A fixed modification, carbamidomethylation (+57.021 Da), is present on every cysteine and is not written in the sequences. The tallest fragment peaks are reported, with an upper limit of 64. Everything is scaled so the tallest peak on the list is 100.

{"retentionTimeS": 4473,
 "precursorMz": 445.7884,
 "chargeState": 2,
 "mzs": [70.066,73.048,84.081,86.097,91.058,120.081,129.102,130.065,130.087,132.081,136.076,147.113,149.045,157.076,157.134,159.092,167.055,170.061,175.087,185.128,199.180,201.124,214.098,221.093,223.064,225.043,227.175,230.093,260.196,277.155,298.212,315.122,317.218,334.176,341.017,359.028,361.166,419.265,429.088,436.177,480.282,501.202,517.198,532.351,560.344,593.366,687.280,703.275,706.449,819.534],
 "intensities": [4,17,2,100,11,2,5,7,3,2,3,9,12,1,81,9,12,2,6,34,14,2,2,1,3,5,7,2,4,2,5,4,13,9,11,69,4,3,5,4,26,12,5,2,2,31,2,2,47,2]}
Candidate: ALILYGLK (prob. 99%)
Mods: none
Formula: C44H75N9O10
Calculated monoisotopic mass: 889.5637 Da
Cleavages seen: 7 of 7
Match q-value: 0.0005
Measured neutral mass: 889.562 Da
Peaks accounted for:
86.097,imm. L/I
157.134,a2
706.449,y6
185.128,b2
593.366,y5
480.282,y4
199.180,int. LI-CO
317.218,y3
147.113,y1
334.176,int. LYG
227.175,int. LI
129.102,y1-H2O
298.212,b3
260.196,y2
136.076,imm. Y
130.087,y1-NH3
277.155,int. LY
84.081,imm. K-NH3
819.534,y7
221.093,int. YG

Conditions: The sample was prepared from Methylocystis hydrogenophila. Experimental condition: strain: SC2; material: cells. The digest was prepared with trypsin. Tandem mass spectra were obtained on Q Exactive.